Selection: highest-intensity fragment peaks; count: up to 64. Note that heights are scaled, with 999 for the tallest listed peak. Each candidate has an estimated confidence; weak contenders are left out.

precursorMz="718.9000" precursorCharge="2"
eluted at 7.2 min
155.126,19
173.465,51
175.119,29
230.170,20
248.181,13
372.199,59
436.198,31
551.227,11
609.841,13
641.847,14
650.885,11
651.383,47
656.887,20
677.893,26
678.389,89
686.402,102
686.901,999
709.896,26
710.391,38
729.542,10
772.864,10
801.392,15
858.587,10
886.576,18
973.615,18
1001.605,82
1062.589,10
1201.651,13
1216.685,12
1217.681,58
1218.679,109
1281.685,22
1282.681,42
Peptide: [TMT6plex]-AK[TMT6plex]VEDM[Oxidation]NR (strong)
Molecular formula: C54[13C]8H107N15[15N]2O19S
Theoretical neutral mass: 1435.7859 Da
Organism: Chaetomium thermophilum
Residues the ladder does not order: A1-E4, M6-N7
Peak annotations: y1 (175.119); y3 (436.198); y4 (551.227); b4 (886.576); b5 (1001.605); y3-CH4SO (372.199); a3 (729.542); a4 (858.587); a5 (973.615); precursor-CH4SO++ (686.901); precursor-H2O++ (709.896); precursor-NH3++ (710.391); intact tag (230.170)

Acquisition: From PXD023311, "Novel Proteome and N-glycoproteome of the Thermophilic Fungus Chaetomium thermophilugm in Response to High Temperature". The biological material was derived from Thermochaetoides thermophila. Experimental condition: strain: CGMCC 3.17990; material: mycelium; medium: CCM medium; time: 3 days growth; temperature: 30, 50 and 55 °C mixed in one TMT set; fraction: 15. Protein cleavage by trypsin. The instrument was Q Exactive Plus, and the fragmentation method was HCD.